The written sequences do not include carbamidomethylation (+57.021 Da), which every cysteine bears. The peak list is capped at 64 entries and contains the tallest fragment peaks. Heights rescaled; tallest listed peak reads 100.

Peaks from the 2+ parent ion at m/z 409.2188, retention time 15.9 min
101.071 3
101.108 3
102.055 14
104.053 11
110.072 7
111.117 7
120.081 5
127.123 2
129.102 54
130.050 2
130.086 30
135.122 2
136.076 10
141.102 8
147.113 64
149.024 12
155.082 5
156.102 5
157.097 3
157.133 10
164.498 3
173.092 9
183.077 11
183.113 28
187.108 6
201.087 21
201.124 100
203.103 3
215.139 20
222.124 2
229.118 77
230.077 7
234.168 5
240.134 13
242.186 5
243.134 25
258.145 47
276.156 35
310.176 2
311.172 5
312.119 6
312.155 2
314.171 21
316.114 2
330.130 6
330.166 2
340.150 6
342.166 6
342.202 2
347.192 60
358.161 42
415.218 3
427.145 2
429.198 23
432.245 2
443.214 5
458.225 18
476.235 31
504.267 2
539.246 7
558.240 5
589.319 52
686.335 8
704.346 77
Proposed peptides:
- IDLEAEK (99%)
Modifications: none; Chemical formula: C35H60N8O14; Calculated mass: 816.4229 Da; Matched intensity: 81%; Backbone bonds with an ion: 6 of 6; Protein match: NHL repeat-containing protein 2 (Nhlrc2, Q8BZW8); Location: 304-310; Neutral mass: 816.423 Da
Ion assignments: 201.124: a2; 704.346: y6; 229.118: b2; 147.113: y1; 347.192: y3; 129.102: y1-H2O; 589.319: y5; 258.145: y2-H2O; 358.161: int. DLE; 276.156: y2; 476.235: y4; 130.086: y1-NH3; 243.134: int. LE; 429.198: int. DLEA; 201.087: int. EA; 314.171: int. LEA; 215.139: int. LE-CO; 458.225: y4-H2O; 102.055: Imm-E; 183.077: int. EA-H2O; 173.092: int. EA-CO; 686.335: y6-H2O; 312.119: int. EAE-H2O; 330.130: int. EAE; 340.150: int. DLE-H2O; 443.214: int. LEAE; 101.108: Imm-K; 330.166: y3-NH3; 342.202: b3

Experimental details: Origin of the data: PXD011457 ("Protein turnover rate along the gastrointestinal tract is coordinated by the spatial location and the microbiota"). The sample originates from Mus musculus. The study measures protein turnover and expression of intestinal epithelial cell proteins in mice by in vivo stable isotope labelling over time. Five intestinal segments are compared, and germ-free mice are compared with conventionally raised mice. Sample conditions: fraction: SAX fraction pH 3. The peptides result from digestion with trypsin. Method used for fragmentation: HCD.